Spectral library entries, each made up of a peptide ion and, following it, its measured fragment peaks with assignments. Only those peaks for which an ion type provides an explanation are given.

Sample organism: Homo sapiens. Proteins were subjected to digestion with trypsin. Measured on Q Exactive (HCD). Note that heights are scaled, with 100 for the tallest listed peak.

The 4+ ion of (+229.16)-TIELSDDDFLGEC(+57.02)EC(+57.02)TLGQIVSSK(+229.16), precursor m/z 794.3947
120.081, 52% (F immonium) | 133.043, 8% (C(cam) immonium)
185.056, 3% (internal SD-H2O) | 186.088, 8% (internal GQ)
187.072, 4% (internal GE) | 203.067, 7% (internal SD)
215.140, 4% (internal TL) | 230.171, 28% (tag ion)
231.062, 6% (internal DD) | 244.076, 6% (internal C(+57.02)T-H2O)
262.086, 6% (internal C(+57.02)T) | 272.070, 5% (internal EC(+57.02)-H2O)
290.081, 18% (internal EC(+57.02)) | 299.172, 8% (internal LGQ)
318.094, 5% (internal SDD) | 331.219, 11% (b1)
346.089, 5% (internal DDD) | 347.104, 7% (internal GEC(+57.02))
376.277, 31% (y1) | 416.309, 3% (a2)
433.122, 11% (internal SDDD) | 444.303, 18% (b2)
450.112, 6% (internal C(+57.02)EC(+57.02)) | 463.309, 38% (y2)
476.147, 4% (internal GEC(+57.02)E) | 532.331, 3% (y3-H2O)
545.353, 4% (a3) | 550.341, 100% (y3)
573.346, 49% (b3) | 649.410, 68% (y4)
658.433, 4% (a4) | 686.431, 39% (b4)
755.454, 5% (b5-H2O) | 762.495, 21% (y5)
773.463, 16% (b5) | 888.492, 14% (b6)
890.556, 4% (y6) | 930.549, 3% (y7-NH3)
947.575, 21% (y7) | 1003.519, 9% (b7)
1060.663, 6% (y8) | 1100.529, 7% (b8-H2O)
1118.544, 95% (b8) | 1161.704, 3% (y9)
1237.615, 7% (a9) | 1265.613, 30% (b9)
1378.701, 8% (b10) | 1435.723, 3% (b11)
1564.761, 5% (b12)
Probability correct: 0.99

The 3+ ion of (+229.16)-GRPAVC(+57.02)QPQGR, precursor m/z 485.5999
133.043, 22% (C(cam) immonium) | 158.093, 24% (y1-NH3)
169.097, 8% (internal PA) | 175.119, 49% (y1)
215.115, 8% (y2-NH3) | 222.150, 21% (b2 2+)
226.119, 20% (internal QP) | 229.130, 8% (y4 2+)
230.170, 46% (tag ion) | 232.140, 7% (y2)
262.163, 31% (b3-NH3 2+) | 283.141, 6% (internal PQG)
289.097, 6% (internal C(+57.02)Q) | 306.196, 7% (b4 2+)
343.173, 6% (y3-NH3) | 355.730, 25% (b5 2+)
360.198, 6% (y3) | 426.266, 58% (b2-NH3)
435.744, 41% (b6 2+) | 440.227, 26% (y4-NH3)
457.252, 100% (y4) | 499.775, 61% (b7 2+)
523.320, 7% (b3-NH3) | 568.286, 22% (y5-NH3)
585.312, 22% (y5) | 594.358, 61% (b4-NH3)
612.332, 9% (b9 2+) | 693.427, 27% (b5-NH3)
728.314, 6% (y6-NH3) | 745.342, 45% (y6)
844.409, 5% (y7) | 1012.500, 48% (y9)
Probability correct: 0.99

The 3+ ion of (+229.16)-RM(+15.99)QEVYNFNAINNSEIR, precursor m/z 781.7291
120.081, 47% (F immonium) | 136.076, 50% (Y immonium)
158.092, 19% (y1-NH3) | 175.119, 50% (y1)
230.170, 52% (tag ion) | 271.176, 18% (y2-NH3)
288.203, 73% (y2) | 395.708, 30% (b4 2+)
583.794, 44% (b7 2+) | 618.322, 28% (y5)
714.350, 47% (b9 2+) | 715.338, 30% (y6-NH3)
726.410, 23% (b4-CH4SO) | 732.364, 100% (y6)
760.395, 23% (precursor-CH4SO 3+) | 825.477, 17% (b5-CH4SO)
845.446, 50% (y7) | 916.485, 66% (y8)
1013.505, 15% (y9-NH3) | 1030.531, 74% (y9)
1102.585, 48% (b7-CH4SO) | 1177.596, 26% (y10)
1291.638, 20% (y11)
Probability correct: 0.99

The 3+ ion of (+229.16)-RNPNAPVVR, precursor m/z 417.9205
158.092, 23% (y1-NH3) | 169.133, 19% (internal PV-CO)
175.119, 89% (y1) | 193.639, 28% (b1 2+)
197.128, 16% (internal PV) | 212.103, 20% (internal NP)
230.170, 57% (tag ion) | 235.658, 13% (y4 2+)
250.660, 14% (b2 2+) | 257.161, 18% (y2-NH3)
268.164, 5% (internal APV) | 274.187, 17% (y2)
283.140, 5% (internal PNA) | 296.196, 6% (internal PVV)
356.208, 42% (b4 2+) | 373.256, 27% (y3)
383.213, 5% (b5-NH3 2+) | 386.271, 5% (b1)
391.726, 50% (b5 2+) | 440.253, 63% (b6 2+)
453.281, 16% (y4-NH3) | 470.309, 95% (y4)
481.274, 4% (b7-NH3 2+) | 483.288, 100% (b2-NH3)
489.788, 49% (b7 2+) | 541.345, 27% (y5)
580.339, 5% (b3-NH3) | 655.389, 13% (y6)
694.382, 15% (b4-NH3) | 711.411, 9% (b4)
752.441, 40% (y7) | 754.452, 11% (a5)
765.416, 9% (b5-NH3) | 782.448, 13% (b5)
866.481, 6% (y8)
Probability correct: 0.99